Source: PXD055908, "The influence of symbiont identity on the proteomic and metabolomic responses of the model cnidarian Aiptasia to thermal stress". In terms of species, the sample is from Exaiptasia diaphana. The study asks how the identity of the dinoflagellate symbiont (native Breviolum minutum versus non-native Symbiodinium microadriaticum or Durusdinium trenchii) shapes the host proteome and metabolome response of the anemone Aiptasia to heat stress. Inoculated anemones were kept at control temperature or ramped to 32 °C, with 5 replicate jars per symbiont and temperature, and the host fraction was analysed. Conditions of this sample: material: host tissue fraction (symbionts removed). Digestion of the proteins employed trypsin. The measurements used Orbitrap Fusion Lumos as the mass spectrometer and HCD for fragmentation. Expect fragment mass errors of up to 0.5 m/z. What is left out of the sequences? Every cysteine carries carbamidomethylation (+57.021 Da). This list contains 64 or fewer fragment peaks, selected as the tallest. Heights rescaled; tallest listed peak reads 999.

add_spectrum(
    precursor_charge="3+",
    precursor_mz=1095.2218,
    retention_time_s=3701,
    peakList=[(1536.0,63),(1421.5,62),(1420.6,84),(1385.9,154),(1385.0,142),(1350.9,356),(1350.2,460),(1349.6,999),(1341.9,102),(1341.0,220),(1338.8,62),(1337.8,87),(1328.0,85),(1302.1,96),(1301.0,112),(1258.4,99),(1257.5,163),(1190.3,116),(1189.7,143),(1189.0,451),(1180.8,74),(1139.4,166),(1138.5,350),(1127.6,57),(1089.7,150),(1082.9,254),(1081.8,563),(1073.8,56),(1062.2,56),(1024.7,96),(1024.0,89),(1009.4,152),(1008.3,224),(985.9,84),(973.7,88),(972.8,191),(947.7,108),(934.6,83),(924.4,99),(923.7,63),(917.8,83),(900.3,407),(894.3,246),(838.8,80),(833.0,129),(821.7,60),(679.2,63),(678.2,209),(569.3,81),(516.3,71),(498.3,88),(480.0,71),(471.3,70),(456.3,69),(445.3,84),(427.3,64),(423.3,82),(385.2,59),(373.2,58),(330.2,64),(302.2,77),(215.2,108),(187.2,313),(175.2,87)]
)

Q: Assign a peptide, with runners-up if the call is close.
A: TLDDAAPSHTIFASNTSSLPIGEIAEVTNRR
Reliability: confident

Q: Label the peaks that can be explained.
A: {"175.2": "y1", "445.3": "y3", "423.3": "y7^2", "480.0": "y8^2", "678.2": "y12^2", "821.7": "y15^2", "972.8": "y18^2", "1008.3": "y19^2", "1081.8": "y20^2", "1138.5": "y21^2", "1189.0": "y22^2", "838.8": "y23^3", "1301.0": "y24^2", "1349.6": "y25^2", "1385.0": "y26^2", "923.7": "y26^3", "1024.0": "y29^3", "215.2": "b2", "330.2": "b3", "516.3": "b5", "1127.6": "y10-NH3", "1337.8": "y12-NH3", "498.3": "b5-H2O", "569.3": "b6-H2O", "187.2": "a2", "302.2": "a3", "1257.5": "y11 or y23^2", "1420.6": "y27^2 or b28^2", "1338.8": "y12-NH3 13C"}

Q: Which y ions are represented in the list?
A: y1, y3, y7, y8, y12, y15, y18, y19, y20, y21, y22, y23, y24, y25, y26 and y29.

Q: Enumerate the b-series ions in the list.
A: b2, b3 and b5.

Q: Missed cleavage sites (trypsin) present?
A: The peptide has 1, after R30.

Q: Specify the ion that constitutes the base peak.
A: m/z 1349.6, ion y25^2, the last 25 residues (PSHTIFASNTSSLPIGEIAEVTNRR), charge 2+.